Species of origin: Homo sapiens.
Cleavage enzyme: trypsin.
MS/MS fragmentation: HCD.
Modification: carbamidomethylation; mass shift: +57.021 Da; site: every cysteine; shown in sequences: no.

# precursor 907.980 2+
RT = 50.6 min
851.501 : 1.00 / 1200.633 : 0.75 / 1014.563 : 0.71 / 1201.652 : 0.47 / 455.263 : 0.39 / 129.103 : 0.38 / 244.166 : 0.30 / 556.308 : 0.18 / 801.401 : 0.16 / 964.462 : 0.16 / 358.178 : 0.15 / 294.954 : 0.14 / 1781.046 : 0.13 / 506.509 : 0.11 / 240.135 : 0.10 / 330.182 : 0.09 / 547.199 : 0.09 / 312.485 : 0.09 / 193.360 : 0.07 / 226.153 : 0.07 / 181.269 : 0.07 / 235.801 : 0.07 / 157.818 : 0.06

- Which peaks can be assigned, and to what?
  244.166 is y2 +PK | 455.263 is y4 +PN | 556.308 is y5 +T | 851.501 is y8 +PVV | 1014.563 is y9 +Y | 1200.633 is y10 +W | 358.178 is b3 +[-17.0265]-QFV | 801.401 is b6 +EKW | 964.462 is b7 +Y | 129.103 is y1-H2O | 330.182 is a3

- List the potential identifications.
  [-17.0265]-QFVEKWYPVVTPNPK
Probability correct: 99%
Runners-up: none